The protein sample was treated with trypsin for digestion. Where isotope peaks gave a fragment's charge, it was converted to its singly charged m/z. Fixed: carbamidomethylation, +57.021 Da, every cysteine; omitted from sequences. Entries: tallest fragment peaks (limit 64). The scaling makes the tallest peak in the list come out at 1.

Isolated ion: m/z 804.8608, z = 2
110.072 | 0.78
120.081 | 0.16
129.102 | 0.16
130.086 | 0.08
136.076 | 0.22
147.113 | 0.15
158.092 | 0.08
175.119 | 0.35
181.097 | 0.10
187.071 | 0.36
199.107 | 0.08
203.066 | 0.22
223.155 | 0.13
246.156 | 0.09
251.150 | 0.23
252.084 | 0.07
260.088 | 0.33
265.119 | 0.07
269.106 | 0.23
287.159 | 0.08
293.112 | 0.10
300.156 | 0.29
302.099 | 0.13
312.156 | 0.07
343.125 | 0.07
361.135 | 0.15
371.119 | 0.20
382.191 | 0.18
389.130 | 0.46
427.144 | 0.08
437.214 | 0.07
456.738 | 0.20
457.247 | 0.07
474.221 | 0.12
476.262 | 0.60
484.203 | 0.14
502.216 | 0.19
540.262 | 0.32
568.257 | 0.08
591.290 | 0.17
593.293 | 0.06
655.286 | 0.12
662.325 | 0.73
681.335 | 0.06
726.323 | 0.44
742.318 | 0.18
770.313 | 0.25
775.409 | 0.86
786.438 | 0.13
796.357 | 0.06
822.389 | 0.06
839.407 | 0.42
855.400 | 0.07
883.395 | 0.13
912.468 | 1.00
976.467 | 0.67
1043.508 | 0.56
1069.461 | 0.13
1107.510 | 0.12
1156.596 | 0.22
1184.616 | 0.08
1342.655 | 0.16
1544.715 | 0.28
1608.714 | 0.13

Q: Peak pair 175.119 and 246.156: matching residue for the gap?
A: Delta = 71.037; match: alanine (A) (residue mass 71.037).

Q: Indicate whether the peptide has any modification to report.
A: Yes. Reportable: oxidation on M12.

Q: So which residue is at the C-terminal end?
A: Residue: arginine (R).

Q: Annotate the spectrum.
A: 175.119 y1+ | 246.156 y2+ | 540.262 y4+ | 655.286 y5+ | 726.323 y6+ | 839.407 y7+ | 976.467 y8+ | 1107.510 y9+ | 203.066 b2+ | 260.088 b3+ | 389.130 b4+ | 502.216 b5+ | 770.313 b7+ | 883.395 b8+ | 1069.461 b10+ | 158.092 y1-NH3+ | 476.262 y4-CH4SO+ | 591.290 y5-CH4SO+ | 662.325 y6-CH4SO+ | 775.409 y7-CH4SO+ | 822.389 y7-NH3+ | 912.468 y8-CH4SO+ | 1043.508 y9-CH4SO+ | 1156.596 y10-CH4SO+ | 1342.655 y12-CH4SO+ | 371.119 b4-H2O+ | 484.203 b5-H2O+ | 361.135 a4+ | 474.221 a5+ | 742.318 a7+ | 855.400 a8+ | 1608.714 precursor+ | 300.156 GEL internal | 302.099 DGE internal | 382.191 LMH internal | 437.214 HLAD internal | 110.072 immonium H | 120.081 immonium F

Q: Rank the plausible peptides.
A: SDGELMHLADFM(+15.99)AR (secure, 99%)

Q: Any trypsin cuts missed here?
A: None.